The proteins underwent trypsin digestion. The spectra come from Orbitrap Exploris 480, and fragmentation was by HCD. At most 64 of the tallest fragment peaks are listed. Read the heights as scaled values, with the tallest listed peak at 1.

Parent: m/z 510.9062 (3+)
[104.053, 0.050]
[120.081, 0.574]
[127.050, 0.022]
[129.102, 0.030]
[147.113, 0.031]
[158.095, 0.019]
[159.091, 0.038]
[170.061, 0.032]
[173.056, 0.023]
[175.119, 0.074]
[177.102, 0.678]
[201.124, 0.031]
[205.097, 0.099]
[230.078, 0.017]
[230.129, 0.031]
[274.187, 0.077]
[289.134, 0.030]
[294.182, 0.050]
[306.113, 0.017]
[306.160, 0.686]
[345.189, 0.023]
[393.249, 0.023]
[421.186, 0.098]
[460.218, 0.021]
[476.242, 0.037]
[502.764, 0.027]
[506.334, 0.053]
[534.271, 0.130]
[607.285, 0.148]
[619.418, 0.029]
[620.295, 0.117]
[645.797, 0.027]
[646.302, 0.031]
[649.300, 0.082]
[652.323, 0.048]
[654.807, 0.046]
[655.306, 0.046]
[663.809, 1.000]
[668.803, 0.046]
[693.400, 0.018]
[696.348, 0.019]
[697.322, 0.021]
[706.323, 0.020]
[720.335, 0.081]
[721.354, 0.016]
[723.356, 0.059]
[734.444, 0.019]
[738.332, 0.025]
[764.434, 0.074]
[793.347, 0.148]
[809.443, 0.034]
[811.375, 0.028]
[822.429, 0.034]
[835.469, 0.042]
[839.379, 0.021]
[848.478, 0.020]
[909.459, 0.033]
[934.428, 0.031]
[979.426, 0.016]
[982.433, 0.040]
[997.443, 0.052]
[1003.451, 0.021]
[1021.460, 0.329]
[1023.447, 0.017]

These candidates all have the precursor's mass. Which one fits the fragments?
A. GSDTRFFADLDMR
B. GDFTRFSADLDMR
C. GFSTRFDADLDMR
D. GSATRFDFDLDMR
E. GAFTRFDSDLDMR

The answer is C. The b and y ion matches total 8 for A, 10 for B, 13 for C, 6 for D and 6 for E.

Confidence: 99%
Peaks accounted for: y1 175.119 | y2 306.160 | y3 421.186 | y4 534.271 | y5 649.300 | y6 720.335 | y8 982.433 | y10(2+) 620.295 | y11(2+) 663.809 | b2 205.097 | b6 696.348 | b7 811.375 | b9 997.443 | y1-NH3 158.095 | y2-NH3 289.134 | y11-H2O(2+) 654.807 | b9-H2O 979.426 | a2 177.102 | internal-STR 345.189 | immonium M 104.053 | immonium F 120.081 | y11-H2O(2+)+i 655.306